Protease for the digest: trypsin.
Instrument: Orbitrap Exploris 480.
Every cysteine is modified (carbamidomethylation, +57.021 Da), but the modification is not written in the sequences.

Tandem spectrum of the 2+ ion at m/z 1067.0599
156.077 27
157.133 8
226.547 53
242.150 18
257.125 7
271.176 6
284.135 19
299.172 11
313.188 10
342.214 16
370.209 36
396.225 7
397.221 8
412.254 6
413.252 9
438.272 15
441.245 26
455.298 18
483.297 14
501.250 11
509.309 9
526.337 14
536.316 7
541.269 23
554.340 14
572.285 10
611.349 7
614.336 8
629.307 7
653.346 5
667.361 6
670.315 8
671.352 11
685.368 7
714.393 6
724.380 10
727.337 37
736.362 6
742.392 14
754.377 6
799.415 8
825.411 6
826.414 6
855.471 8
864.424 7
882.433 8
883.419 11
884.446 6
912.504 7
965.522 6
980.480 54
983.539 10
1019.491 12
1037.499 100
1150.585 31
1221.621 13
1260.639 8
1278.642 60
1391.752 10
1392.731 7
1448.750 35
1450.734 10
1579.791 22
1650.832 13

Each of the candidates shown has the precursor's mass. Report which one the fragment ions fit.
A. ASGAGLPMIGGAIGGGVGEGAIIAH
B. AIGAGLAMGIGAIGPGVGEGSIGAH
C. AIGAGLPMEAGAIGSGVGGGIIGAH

(B)
Series b and y, matched ions: 1 for A, 25 for B and 8 for C.

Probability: 99%
What each peak is: 1037.50 (y12), 1278.64 (y15), 980.48 (y11), 727.34 (y8), 370.21 (b5), 1448.75 (y17), 1150.59 (y13), 156.08 (y1), 541.27 (y6), 1579.79 (y18), 284.14 (y3), 242.15 (b3), 455.30 (a6), 342.21 (a5), 742.39 (b9), 483.30 (b6), 1221.62 (y14), 1650.83 (y19), 1019.49 (y12-H2O), 883.42 (y10), 299.17 (internal IGAG), 724.38 (b9-H2O), 983.54 (b12), 313.19 (b4), 855.47 (b10), 1260.64 (y15-H2O), 670.32 (y7), 397.22 (y4), 157.13 (a2), 685.37 (b8), 536.32 (b7-H2O), 912.50 (b11), 826.41 (y9), 965.52 (b12-H2O), 714.39 (a9), 667.36 (b8-H2O)